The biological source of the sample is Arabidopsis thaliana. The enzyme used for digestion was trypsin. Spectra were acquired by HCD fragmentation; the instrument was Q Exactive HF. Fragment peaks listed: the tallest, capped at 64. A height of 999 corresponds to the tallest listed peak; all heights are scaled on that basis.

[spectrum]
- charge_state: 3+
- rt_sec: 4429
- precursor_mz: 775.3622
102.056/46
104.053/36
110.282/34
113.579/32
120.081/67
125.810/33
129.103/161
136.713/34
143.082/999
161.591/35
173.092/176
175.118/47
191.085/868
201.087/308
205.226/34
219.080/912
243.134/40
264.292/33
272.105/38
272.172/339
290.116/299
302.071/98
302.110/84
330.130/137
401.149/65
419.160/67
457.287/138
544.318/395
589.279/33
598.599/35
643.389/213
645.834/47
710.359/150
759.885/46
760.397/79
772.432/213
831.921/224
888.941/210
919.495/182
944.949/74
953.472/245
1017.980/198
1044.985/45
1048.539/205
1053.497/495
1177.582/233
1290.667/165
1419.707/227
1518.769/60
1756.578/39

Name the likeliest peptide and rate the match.
SMAEENGSVELEEFEVSGKPR (very high)

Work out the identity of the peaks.
y1 175.118; y2 272.172; y4 457.287; y5 544.318; y6 643.389; y7 772.432; y8 919.495; y9 1048.539; y10 1177.582; y11 1290.667; y11++ 645.834; y12 1419.707; y12++ 710.359; y13 1518.769; y13++ 759.885; y15++ 831.921; y16++ 888.941; y17++ 953.472; y18++ 1017.980; y19++ 1053.497; b2 219.080; b3 290.116; b4 419.160; y17-NH3++ 944.949; y19-NH3++ 1044.985; b3-H2O 272.105; b4-H2O 401.149; a2 191.085; int AE-CO 173.092; int AE 201.087; int EL 243.134; int AEE 330.130; immonium E 102.056; immonium M 104.053; immonium F 120.081

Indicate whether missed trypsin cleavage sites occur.
No missed sites.

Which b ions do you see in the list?
b2, b3 and b4.

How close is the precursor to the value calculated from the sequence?
The theoretical value, m/z 775.3619, yields a relative error of +0.4 ppm.